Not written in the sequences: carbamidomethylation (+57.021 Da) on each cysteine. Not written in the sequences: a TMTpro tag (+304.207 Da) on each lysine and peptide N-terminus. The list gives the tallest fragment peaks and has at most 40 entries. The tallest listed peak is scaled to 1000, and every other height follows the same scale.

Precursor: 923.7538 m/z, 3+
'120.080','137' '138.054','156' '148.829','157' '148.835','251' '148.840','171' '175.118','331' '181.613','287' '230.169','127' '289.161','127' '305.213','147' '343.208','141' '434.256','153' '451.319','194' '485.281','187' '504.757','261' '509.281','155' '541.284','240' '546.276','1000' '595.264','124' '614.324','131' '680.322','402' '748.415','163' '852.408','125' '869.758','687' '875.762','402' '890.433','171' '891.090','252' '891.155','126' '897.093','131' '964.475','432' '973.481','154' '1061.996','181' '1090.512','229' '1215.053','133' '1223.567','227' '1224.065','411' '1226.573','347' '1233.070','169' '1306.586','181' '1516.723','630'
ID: EMDTART[+79.9663]PLSEAEFEEIM[+15.9949]NR (0.90)
Modifications: phosphorylation on T7 and oxidation on M18
Precursor error: +1.3 ppm
Backbone bonds with an ion: 7 of 19
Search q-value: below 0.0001
From protein: Cleavage and polyadenylation specificity factor subunit 6 (CPSF6, Q16630)
Neutral mass: 2768.240 Da
Order not shown by the fragments: M2-D3, T4-A5, P8-M18
Assigned peaks:
| m/z | ion |
|---|---|
| 120.080 | immonium F |
| 175.118 | y1 |
| 289.161 | y2 |
| 305.213 | whole tag |
| 434.256 | b1 |
| 485.281 | y4-CH4SO |
| 504.757 | b6^2+ |
| 546.276 | b7-H3PO4^2+ |
| 595.264 | b7^2+ |
| 614.324 | y5-CH4SO |
| 680.322 | b3 |
| 852.408 | b5 |
| 890.433 | y7-CH4SO |
| 891.090 | p-H3PO4^3+ |
| 1061.996 | b16-H3PO4^2+ |
| 1090.512 | y9-CH4SO |
| 1306.586 | y11-CH4SO |
| 1516.723 | y13-CH4SO |

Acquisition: Organism(s): Homo sapiens. Experimental condition: strain: RPE1; material: cells; tmt mix: wild type and Cdh1 mutant, barasertib and untreated. Protease used: trypsin. The spectra come from Orbitrap Eclipse, and fragmentation was by HCD.